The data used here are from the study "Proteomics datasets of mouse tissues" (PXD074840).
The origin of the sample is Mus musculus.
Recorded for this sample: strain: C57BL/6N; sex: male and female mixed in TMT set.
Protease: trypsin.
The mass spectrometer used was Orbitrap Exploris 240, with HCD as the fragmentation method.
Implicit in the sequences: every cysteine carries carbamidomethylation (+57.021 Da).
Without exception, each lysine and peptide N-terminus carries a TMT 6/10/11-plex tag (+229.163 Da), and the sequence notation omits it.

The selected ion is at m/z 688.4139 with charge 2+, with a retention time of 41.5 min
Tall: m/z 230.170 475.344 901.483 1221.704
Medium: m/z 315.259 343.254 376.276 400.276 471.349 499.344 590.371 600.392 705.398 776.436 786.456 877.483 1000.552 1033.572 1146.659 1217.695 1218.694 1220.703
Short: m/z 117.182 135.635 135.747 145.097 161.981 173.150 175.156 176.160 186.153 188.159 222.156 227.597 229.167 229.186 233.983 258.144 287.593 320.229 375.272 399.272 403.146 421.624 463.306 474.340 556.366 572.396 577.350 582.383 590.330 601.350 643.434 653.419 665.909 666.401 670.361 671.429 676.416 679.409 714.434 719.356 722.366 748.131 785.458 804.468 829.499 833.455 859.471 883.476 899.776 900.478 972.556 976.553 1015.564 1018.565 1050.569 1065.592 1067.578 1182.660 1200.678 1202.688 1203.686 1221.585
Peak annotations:
230.170	intact tag
258.144	int GVT
315.259	a1
343.254	b1
376.276	y1
400.276	b2
403.146	int TADD
471.349	a3
475.344	y2
499.344	b3
572.396	a4
582.383	b4-18
590.371	y3
600.392	b4
643.434	a5
653.419	b5-18
671.429	b5
679.409	parent-18^2
705.398	y4
776.436	y5
786.456	b6
859.471	y6-18
877.483	y6
883.476	b7-18
901.483	b7
972.556	a8
976.553	y7
1000.552	b8
1015.564	y8-18
1033.572	y8
Candidate sequences:
- LGVTADDVK [almost certain]
Modified residues: only the fixed ones
Explained intensity: 67%
Measured neutral mass: 1374.813 Da
Residues the ladder does not order: none